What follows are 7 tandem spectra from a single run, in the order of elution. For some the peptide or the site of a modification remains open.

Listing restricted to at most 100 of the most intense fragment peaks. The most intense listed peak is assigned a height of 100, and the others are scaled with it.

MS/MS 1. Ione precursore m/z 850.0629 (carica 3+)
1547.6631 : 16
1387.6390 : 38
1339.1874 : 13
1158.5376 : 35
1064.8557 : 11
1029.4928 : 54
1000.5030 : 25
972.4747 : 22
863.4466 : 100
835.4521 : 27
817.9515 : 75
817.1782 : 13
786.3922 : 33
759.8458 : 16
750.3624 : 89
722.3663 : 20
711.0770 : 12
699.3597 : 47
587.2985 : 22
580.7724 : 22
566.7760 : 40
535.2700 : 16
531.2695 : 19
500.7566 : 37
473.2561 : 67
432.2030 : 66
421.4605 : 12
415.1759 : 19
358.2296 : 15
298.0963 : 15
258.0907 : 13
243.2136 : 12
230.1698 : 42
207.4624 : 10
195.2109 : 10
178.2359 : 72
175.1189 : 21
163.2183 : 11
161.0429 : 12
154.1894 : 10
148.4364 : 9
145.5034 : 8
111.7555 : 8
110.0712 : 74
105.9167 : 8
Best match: [TMT6plex]-QN[Deamidated]GGYIHC[Carbamidomethyl]TQEGWSPAVPC[Carbamidomethyl]R selected as M+1
Confidence: highly likely
Formula: C106[13C]4H164N31[15N]O34S2
What each peak is: y1 at 175.12 | y3 at 432.20 | y4 at 531.27 | y6 at 699.36 | y7 at 786.39 | y8 at 972.47 | y9 at 1029.49 | y10 at 1158.54 | y12 at 1387.64 | y13 at 1547.66 | b1 at 358.23 | b2 at 473.26 | b4 at 587.30 | b5 at 750.36 | b6 at 863.45 | b7 at 1000.50 | b7^2+ at 500.76 | b8^2+ at 580.77 | b11^2+ at 759.85 | y3-17 at 415.18 | a5 at 722.37 | a6 at 835.45 | internal PC[Carbamidomethyl] at 258.09 | internal HC[Carbamidomethyl] at 298.10 | immonium H at 110.07 | tag ion at 230.17

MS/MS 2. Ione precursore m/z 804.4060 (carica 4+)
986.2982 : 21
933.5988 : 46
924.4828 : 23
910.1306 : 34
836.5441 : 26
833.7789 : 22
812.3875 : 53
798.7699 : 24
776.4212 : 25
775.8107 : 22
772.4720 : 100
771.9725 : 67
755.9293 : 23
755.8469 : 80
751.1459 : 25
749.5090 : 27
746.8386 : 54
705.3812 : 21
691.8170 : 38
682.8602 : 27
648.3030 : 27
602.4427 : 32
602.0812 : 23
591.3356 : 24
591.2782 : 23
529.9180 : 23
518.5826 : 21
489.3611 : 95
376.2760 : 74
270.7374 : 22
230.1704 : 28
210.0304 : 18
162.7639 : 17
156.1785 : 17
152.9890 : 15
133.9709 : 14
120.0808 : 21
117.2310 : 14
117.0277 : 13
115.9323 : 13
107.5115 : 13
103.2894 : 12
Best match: [TMT6plex]-GNNSAHNEQNSQIPSPTDC[Carbamidomethyl]PSFILK[TMT6plex] selected as M+1
Confidence: highly likely
Formula: C131[13C]8H219N37[15N]2O46S
What each peak is: y1 at 376.28 | y2 at 489.36 | y3 at 602.44 | y4 at 749.51 | y5 at 836.54 | y6 at 933.60 | b9^2+ at 591.28 | b10^2+ at 648.30 | b11^2+ at 691.82 | b12^2+ at 755.85 | b13^2+ at 812.39 | b12-18^2+ at 746.84 | immonium F at 120.08 | tag ion at 230.17

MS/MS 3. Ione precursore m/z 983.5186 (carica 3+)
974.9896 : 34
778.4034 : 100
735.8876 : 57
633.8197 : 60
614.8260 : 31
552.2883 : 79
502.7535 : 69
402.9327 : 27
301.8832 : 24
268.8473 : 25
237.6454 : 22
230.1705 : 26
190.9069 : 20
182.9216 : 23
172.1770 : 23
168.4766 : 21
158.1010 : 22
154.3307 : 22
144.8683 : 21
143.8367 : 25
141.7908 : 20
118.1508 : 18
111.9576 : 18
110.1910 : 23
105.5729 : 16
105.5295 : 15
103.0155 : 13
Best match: [TMT6plex]-GQPHEPQ[Deamidated]VYVLPPAQEELSENK[TMT6plex]
Confidence: about even
What each peak is: y11^2+ at 735.89 | b5 at 778.40 | b7^2+ at 502.75 | b8^2+ at 552.29 | b9^2+ at 633.82 | tag ion at 230.17

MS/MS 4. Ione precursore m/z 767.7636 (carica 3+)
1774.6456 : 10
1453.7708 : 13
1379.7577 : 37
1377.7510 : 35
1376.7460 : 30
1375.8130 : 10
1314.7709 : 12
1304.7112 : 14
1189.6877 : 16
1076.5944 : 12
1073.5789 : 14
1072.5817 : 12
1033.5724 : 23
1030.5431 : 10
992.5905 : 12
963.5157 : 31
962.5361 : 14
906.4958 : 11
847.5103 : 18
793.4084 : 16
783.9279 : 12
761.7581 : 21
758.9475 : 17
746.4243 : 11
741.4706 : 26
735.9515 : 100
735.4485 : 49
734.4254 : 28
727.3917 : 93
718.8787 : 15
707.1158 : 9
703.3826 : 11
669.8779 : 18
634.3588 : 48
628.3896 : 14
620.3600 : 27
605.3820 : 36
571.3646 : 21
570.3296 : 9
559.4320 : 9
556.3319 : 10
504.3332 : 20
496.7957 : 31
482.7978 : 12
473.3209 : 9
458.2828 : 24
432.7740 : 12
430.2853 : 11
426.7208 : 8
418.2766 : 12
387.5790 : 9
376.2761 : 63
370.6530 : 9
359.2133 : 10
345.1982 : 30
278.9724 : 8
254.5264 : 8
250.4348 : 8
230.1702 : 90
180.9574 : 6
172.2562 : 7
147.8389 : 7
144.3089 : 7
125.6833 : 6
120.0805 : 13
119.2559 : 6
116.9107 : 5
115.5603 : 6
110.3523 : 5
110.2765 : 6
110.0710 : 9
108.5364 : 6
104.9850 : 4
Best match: [TMT6plex]-K[TMT6plex]FEEFQADLETQK[TMT6plex] selected as M+1
Confidence: almost certain
Formula: C96[13C]12H169N20[15N]3O31
What each peak is: y1 at 376.28 | y2 at 504.33 | y3 at 605.38 | y4 at 734.43 | y5 at 847.51 | y6 at 962.54 | y7 at 1033.57 | b4 at 992.59 | b4^2+ at 496.80 | b5^2+ at 570.33 | b6^2+ at 634.36 | b7^2+ at 669.88 | b8 at 1453.77 | b8^2+ at 727.39 | b9^2+ at 783.93 | b8-17^2+ at 718.88 | a1 at 559.43 | precursor-17^3+ at 761.76 | immonium F at 120.08 | tag ion at 230.17

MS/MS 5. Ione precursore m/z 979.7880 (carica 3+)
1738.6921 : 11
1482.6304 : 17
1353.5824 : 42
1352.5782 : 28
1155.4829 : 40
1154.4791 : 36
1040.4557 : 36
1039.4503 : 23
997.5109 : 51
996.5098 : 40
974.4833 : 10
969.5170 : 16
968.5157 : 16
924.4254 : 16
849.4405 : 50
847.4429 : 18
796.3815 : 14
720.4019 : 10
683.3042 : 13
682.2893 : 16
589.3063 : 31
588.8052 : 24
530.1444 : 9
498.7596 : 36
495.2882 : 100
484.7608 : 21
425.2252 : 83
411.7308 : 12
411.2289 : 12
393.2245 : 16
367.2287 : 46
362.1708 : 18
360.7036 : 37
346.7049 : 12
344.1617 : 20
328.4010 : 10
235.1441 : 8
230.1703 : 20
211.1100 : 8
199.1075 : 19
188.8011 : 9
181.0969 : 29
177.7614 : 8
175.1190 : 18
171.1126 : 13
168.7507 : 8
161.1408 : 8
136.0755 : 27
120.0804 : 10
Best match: [TMT6plex]-HQPQEFPTYVEPTN[Deamidated]DEIC[Carbamidomethyl]EAFR
Confidence: about even
What each peak is: y1 at 175.12 | y3 at 393.22 | y7 at 924.43 | y8 at 1039.45 | y9 at 1154.48 | y11 at 1352.58 | b1 at 367.23 | b2 at 495.29 | b4 at 720.40 | b4^2+ at 360.70 | b5 at 849.44 | b5^2+ at 425.23 | b6 at 996.51 | b6^2+ at 498.76 | b8-18^2+ at 588.81 | a6 at 968.52 | internal PT-28 at 171.11 | internal PT-18 at 181.10 | internal PT at 199.11 | internal PTY-18 at 344.16 | internal PTY at 362.17 | immonium F at 120.08 | immonium Y at 136.08 | tag ion at 230.17 | b8-18^2+ isotope at 589.31 | a6 isotope at 969.52 | y9 isotope at 1155.48 | y11 isotope at 1353.58

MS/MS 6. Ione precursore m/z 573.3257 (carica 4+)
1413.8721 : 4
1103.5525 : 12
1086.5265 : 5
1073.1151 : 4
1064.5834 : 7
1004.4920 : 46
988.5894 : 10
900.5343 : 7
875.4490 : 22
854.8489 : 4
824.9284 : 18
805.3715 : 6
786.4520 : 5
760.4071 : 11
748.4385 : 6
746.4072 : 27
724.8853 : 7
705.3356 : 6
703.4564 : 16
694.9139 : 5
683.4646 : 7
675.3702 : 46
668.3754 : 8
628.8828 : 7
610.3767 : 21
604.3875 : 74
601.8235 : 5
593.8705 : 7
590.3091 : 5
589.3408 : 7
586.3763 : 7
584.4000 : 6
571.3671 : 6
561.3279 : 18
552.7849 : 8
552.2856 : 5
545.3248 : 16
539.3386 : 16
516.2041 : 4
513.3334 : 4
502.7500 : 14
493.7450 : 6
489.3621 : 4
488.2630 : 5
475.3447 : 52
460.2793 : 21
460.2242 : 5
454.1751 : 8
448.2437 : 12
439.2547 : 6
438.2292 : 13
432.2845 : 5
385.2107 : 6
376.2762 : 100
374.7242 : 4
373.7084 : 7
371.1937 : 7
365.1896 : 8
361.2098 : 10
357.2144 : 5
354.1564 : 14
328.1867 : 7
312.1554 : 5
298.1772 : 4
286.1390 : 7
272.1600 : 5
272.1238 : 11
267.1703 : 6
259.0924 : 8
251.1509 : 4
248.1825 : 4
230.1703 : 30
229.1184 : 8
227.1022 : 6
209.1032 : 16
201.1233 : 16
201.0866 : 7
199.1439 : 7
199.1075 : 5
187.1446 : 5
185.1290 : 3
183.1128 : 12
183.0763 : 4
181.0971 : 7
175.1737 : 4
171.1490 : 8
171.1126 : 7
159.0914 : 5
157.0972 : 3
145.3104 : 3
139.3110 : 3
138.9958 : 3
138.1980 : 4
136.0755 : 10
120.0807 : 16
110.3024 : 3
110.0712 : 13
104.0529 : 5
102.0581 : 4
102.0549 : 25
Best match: [TMT6plex]-MSINAEEVVVGDLVEVK[TMT6plex] selected as M+1
Confidence: almost certain
Formula: C95[13C]8H175N21[15N]2O32S
What each peak is: y1 at 376.28 | y2 at 475.34 | y3 at 604.39 | y4 at 703.46 | y7 at 988.59 | y9^2+ at 593.87 | b1 at 361.21 | b2 at 448.24 | b3 at 561.33 | b4 at 675.37 | b5 at 746.41 | b6 at 875.45 | b7 at 1004.49 | b8 at 1103.55 | y3-18 at 586.38 | b8-17 at 1086.53 | internal VG at 157.10 | internal VV-28 at 171.15 | internal AE-18 at 183.08 | internal SI-18 at 183.11 | internal VV at 199.14 | internal AE at 201.09 | internal SI at 201.12 | internal EV at 229.12 | internal EE at 259.09 | internal VGD at 272.12 | internal GDL at 286.14 | internal EVV at 328.19 | internal VVGD at 371.19 | internal VGDL at 385.21 | immonium E at 102.05 | immonium M at 104.05 | tag ion at 230.17

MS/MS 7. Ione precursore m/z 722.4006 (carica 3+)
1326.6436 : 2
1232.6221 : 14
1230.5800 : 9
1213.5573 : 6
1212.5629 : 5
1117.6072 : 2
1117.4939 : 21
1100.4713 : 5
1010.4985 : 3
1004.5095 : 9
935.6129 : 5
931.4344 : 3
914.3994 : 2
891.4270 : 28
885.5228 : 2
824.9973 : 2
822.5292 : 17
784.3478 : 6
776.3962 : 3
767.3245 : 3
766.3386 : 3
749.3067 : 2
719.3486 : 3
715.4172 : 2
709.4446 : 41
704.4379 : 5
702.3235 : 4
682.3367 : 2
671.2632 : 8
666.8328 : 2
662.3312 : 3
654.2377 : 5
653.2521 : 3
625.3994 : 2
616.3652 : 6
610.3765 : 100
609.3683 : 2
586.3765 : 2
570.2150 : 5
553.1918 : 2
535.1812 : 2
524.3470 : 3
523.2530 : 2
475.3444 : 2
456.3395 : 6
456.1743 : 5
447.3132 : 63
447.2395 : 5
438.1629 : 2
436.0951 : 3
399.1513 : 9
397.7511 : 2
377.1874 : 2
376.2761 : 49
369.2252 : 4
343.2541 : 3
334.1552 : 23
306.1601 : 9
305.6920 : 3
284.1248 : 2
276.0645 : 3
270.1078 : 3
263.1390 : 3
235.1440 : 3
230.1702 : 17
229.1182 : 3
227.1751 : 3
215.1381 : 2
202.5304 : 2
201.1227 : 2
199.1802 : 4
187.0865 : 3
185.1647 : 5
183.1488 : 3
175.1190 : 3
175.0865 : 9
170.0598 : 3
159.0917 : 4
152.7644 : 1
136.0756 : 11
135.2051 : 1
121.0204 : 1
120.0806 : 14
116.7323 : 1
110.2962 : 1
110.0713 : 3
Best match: FWITNGPDADILLVYAK[TMT6plex]
Confidence: almost certain
Formula: C101[13C]4H158N21[15N]O27
What each peak is: y1 at 376.28 | y2 at 447.31 | y3 at 610.38 | y3^2+ at 305.69 | y4 at 709.44 | y5 at 822.53 | y6 at 935.61 | b2 at 334.16 | b3 at 447.24 | b5 at 662.33 | b6 at 719.35 | b8 at 931.43 | b10 at 1117.49 | b11 at 1230.58 | y9-17^2+ at 609.37 | y11-17^2+ at 715.42 | b6-17 at 702.32 | b8-17 at 914.40 | b10-17 at 1100.47 | b11-18 at 1212.56 | b11-17 at 1213.56 | b12-17 at 1326.64 | a2 at 306.16 | internal IL-28 at 199.18 | internal DI-28 at 201.12 | internal IT at 215.14 | internal IL at 227.18 | internal DI at 229.12 | internal VY-28 at 235.14 | internal VY at 263.14 | internal GPD at 270.11 | internal PDA at 284.12 | internal PDAD at 399.15 | immonium F at 120.08 | immonium Y at 136.08 | immonium W at 159.09 | tag ion at 230.17

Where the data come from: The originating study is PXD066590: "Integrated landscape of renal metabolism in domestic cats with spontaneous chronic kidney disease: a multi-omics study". Species sampled: Felis catus. Conditions of this sample: material: kidney medulla. Proteins were cut into peptides with trypsin. Mass spectrometer: Orbitrap Fusion Lumos.